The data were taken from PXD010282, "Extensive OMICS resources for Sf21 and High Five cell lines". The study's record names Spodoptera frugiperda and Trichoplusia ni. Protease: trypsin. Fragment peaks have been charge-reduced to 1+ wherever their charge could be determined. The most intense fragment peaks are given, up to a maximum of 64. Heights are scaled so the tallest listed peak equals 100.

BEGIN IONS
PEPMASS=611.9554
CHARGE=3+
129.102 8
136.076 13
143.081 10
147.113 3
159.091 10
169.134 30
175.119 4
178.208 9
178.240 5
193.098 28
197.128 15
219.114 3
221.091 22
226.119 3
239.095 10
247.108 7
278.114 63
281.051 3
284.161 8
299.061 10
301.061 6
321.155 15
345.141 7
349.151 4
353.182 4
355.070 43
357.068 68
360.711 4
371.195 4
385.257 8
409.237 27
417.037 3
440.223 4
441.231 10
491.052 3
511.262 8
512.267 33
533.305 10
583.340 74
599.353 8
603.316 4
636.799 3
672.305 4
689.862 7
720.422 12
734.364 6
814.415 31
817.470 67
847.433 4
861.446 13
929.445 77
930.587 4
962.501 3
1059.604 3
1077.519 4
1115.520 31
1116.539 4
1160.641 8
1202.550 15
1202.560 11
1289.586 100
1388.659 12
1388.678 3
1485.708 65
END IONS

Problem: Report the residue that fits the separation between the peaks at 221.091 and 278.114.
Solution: The residue mass of glycine (G) is 57.021, which matches the gap of 57.023.

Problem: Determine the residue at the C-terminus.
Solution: It is arginine (R).

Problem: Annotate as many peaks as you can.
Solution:
mz,ion
1289.586,y12
929.445,y9
1485.708,y14
278.114,b3
814.415,y8
1115.520,y10
169.134,internal PV-CO
193.098,a2
221.091,b2
1202.550,y11
321.155,a4
197.128,internal PV
136.076,imm. Y
1388.659,y13
533.305,y5
159.091,imm. W
284.161,internal PVS
371.195,internal PVSS
175.119,y1
349.151,b4
226.119,internal GAP

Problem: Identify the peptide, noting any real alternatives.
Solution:
- GYGAPVSSWN(+0.98)GSHSALSR	secure, 99%